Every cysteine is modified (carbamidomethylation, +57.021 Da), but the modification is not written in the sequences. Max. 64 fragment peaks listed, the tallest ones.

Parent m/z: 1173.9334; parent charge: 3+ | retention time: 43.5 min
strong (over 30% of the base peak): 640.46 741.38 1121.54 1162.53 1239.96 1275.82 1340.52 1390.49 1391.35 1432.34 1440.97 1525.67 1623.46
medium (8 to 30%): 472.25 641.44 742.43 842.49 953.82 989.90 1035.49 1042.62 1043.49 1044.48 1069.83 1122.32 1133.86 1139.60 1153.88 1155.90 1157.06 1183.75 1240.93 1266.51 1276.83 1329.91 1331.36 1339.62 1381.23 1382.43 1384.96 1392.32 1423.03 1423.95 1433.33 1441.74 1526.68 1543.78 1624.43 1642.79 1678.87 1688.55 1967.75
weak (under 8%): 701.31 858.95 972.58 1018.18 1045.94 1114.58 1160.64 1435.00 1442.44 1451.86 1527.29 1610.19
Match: ETGAIVTAEEHSIIGGLAGAVCEVLAETTPAPVEK [very likely, 90%]
PTMs: only the fixed ones
Formula: C152H251N39O54S
Precursor error: -0.9 ppm
Backbone bonds with an ion: 10 of 34
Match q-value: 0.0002
Observed mass: 3518.778 Da
Explained peaks: 472.25 -> b5 or y4, 640.46 -> y6, 641.44 -> y6 isotope, 741.38 -> y7, 742.43 -> y7 isotope, 842.49 -> y8, 1035.49 -> y21 2+, 1042.62 -> y10, 1133.86 -> b23 2+, 1155.90 -> y11, 1157.06 -> y11 isotope, 1239.96 -> b25 2+, 1266.51 -> b26-H2O 2+, 1339.62 -> b27 2+, 1390.49 -> b28 2+, 1440.97 -> b29 2+, 1451.86 -> b14, 1543.78 -> y14, 1642.79 -> y15, 1678.87 -> b17

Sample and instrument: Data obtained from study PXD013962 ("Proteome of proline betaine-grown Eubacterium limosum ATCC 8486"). The sample was prepared from Eubacterium limosum. Sample details: strain: ATCC 8486; material: cells; medium: defined medium with 50 mM proline betaine; treatment: growth substrate proline betaine. The protease used was trypsin. MS used: Orbitrap Fusion. Low-resolution MS/MS; allow 0.5 m/z on fragment masses.